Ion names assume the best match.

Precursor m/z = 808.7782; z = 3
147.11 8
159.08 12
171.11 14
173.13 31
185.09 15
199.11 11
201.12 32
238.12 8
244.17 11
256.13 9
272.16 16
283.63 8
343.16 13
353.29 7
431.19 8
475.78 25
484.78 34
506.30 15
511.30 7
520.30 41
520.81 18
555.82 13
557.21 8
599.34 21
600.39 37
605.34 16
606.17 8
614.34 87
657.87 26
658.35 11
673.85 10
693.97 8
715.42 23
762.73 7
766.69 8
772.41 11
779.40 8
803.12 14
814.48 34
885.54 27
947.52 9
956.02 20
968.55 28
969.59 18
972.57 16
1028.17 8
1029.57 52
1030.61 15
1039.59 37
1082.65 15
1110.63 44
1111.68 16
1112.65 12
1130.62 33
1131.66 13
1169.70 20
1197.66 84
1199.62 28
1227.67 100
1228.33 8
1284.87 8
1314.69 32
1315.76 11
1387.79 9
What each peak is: 159.08 internal AS, 171.11 internal AV, 173.13 a2, 185.09 internal PS, 199.11 internal PT, 201.12 b2, 256.13 internal ASP, 343.16 internal SPTG, 475.78 b10-H2O²⁺, 484.78 b10²⁺, 511.30 b11-H2O²⁺, 520.30 b11²⁺, 555.82 b12²⁺, 599.34 b13²⁺, 600.39 y6, 605.34 y13-H2O²⁺, 614.34 y13²⁺, 657.87 y14²⁺, 715.42 y7, 803.12 precursor-NH3³⁺, 814.48 y8, 968.55 b10, 1029.57 y11, 1039.59 b11, 1110.63 b12, 1130.62 y12, 1197.66 b13, 1227.67 y13, 1314.69 y14
Proposed sequence: TVIRLPSGSGAASPTGSAVDIRAGAI [90%]
PTMs: none
Calculated monoisotopic mass: 2423.3132 Da
Precursor mass error: -0.2 ppm
Share of listed intensity explained: 68%
Bond coverage: 10 of 25
Neutral mass: 2423.313 Da
Order taken from the database: T1-V2, I3-G10, G16-A18, I21-I26

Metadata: The biological material was derived from Homo sapiens. The method of fragmentation was HCD.